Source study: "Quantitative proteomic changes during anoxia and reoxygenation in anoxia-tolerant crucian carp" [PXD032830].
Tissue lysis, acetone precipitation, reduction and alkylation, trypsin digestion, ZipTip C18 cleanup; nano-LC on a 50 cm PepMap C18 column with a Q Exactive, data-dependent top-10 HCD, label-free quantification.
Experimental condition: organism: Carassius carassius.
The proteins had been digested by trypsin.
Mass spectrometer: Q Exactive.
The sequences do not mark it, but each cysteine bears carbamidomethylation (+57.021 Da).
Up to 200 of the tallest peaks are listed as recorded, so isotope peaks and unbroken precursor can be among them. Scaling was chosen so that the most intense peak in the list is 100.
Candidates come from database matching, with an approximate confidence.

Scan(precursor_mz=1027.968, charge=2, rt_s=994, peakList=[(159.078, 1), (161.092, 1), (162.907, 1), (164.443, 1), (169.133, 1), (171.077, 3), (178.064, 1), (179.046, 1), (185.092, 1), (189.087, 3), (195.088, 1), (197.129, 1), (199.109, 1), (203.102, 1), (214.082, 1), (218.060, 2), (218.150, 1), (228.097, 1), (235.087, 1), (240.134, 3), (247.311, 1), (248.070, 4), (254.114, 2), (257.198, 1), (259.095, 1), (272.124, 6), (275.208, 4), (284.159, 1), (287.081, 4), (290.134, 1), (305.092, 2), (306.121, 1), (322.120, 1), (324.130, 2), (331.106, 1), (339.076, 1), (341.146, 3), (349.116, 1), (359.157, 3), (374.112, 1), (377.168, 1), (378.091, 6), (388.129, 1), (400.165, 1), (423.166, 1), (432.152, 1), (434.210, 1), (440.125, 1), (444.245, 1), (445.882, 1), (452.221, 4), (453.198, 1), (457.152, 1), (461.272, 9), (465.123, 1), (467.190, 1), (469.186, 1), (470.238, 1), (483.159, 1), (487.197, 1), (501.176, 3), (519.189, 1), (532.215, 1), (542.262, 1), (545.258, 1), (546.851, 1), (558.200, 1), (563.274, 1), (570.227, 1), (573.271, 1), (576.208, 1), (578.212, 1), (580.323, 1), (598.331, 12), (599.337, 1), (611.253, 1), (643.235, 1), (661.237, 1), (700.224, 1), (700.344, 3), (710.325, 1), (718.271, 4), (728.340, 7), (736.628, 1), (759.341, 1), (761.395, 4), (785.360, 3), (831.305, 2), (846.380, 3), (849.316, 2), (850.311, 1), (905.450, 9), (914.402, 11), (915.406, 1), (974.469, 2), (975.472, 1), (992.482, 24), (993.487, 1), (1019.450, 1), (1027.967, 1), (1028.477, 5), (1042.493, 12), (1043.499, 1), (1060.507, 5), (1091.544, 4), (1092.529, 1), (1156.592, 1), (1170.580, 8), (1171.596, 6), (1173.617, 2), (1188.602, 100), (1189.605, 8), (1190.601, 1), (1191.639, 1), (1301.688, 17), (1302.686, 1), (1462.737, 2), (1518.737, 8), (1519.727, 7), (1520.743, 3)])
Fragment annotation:
y2 275.21
y4 461.27
y5 598.33
y6 761.40
y8 905.45
y9 992.48
y10 1091.54
y11 1188.60
y12 1301.69
y14 1518.74
b2 189.09
b3 290.13
b4 377.17
y2-H2O 257.20
y4-NH3 444.25
y5-H2O 580.32
y9-H2O 974.47
b2-H2O 171.08
b3-H2O 272.12
b4-H2O 359.16
b5-H2O 519.19
b6-H2O 576.21
b8-H2O 849.32
a2 161.09
precursor-NH3(2+) 1019.45
precursor(2+) 1027.97
internal-PV-CO 169.13
internal-TT-H2O 185.09
internal-HG 195.09
internal-PV 197.13
internal-TT 203.10
internal-CG 218.06
internal-SC 248.07
internal-PVS 284.16
internal-SCG-H2O 287.08
internal-SCG 305.09
internal-HGE-H2O 306.12
internal-HGE 324.13
internal-TSC-H2O 331.11
internal-TSC 349.12
internal-CGC 378.09
internal-SCGC 465.12
internal-YHGE 487.20
y5 13C 599.34
y9-H2O 13C 975.47
y9 13C 993.49
y11 13C 1189.61
y11 13C2 1190.60
y12 13C 1302.69
Leading candidate: STTSCGCLPVSGSYHGEKK, 99%
Mods: only the fixed ones
Share of listed intensity explained: 65%
Backbone bonds with an ion: 13 of 18
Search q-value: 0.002
Neutral mass: 2053.921 Da
Order not fixed by the main ion series: S1-T2, G6-C7, G12-S13, G16-E17